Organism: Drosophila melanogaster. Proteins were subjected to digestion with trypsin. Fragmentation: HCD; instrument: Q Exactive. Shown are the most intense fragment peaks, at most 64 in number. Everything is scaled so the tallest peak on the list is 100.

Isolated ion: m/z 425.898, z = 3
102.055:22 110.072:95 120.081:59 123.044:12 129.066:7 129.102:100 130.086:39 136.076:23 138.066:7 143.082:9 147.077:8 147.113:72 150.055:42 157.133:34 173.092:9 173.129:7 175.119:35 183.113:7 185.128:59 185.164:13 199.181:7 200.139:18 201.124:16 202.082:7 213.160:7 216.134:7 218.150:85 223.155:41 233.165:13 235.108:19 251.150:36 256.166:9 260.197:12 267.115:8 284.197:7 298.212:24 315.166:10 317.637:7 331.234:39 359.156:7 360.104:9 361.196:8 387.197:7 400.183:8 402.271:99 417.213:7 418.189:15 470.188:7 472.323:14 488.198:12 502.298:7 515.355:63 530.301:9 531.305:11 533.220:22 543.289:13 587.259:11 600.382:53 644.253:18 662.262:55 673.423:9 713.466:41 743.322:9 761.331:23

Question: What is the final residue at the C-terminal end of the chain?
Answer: Lysine, symbol K.

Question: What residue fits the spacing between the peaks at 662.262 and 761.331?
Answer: Observed difference: 99.069. Matching residue: valine (V). Residue mass: 99.068.

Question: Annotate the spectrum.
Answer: 102.06 = immonium E; 129.10 = y1-H2O; 130.09 = y1-NH3; 143.08 = b3-H2O++; 147.08 = a2; 147.11 = y1; 200.14 = y2-H2O; 201.12 = y2-NH3; 218.15 = y2; 256.17 = ALA internal; 267.12 = b5++; 284.20 = VIA internal; 298.21 = IAL internal; 331.23 = y3; 359.16 = KDD internal; 360.10 = DDE internal; 400.18 = b4-H2O; 402.27 = y4; 418.19 = b4; 488.20 = KDDE internal; 515.36 = y5; 533.22 = b5; 644.25 = b6-H2O; 662.26 = b6; 743.32 = b7-H2O; 761.33 = b7

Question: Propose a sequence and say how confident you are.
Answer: SSKDDEVIALAK, 0.99

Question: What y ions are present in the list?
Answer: y1, y2, y3, y4 and y5.